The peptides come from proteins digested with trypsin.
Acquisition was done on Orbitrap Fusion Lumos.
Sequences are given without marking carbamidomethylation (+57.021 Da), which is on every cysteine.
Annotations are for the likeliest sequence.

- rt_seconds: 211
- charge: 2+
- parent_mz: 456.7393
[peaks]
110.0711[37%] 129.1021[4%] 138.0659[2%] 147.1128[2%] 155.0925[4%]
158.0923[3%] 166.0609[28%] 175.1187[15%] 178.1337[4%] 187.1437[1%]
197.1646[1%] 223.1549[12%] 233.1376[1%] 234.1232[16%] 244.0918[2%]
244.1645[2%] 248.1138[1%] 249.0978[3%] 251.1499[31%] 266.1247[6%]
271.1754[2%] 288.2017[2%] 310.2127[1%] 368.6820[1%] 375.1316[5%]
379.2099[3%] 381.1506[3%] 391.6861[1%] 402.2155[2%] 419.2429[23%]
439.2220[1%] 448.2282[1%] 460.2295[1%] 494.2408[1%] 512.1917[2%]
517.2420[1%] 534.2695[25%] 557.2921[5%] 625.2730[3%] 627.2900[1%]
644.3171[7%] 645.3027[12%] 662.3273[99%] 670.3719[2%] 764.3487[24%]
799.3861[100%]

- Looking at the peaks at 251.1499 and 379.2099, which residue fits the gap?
  The residue mass of glutamine (Q) is 128.0586, which matches the gap of 128.0600.

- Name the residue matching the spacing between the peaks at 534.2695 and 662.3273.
  That is a gap of 128.0578, so it matches glutamine (Q) (residue mass 128.0586).

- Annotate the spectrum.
  175.1187: y1
288.2017: y2
419.2429: y3
534.2695: y4
662.3273: y5
799.3861: y6
251.1499: b2
379.2099: b3
625.2730: b5
158.0923: y1-NH3
271.1754: y2-NH3
402.2155: y3-NH3
517.2420: y4-NH3
644.3171: y5-H2O
645.3027: y5-NH3
391.6861: y6-NH3++
233.1376: b2-H2O
223.1549: a2
448.2282: precursor-NH3++
244.0918: internal QD
266.1247: internal HQ
375.1316: internal QDM
381.1506: internal HQD
512.1917: internal HQDM
110.0711: immonium H

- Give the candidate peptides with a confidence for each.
  IHQDMIR
ID confidence: 0.85
Could also be: LHQDMIR (0.10)

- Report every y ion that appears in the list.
  y1, y2, y3, y4, y5 and y6.

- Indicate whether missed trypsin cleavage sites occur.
  No missed cleavages.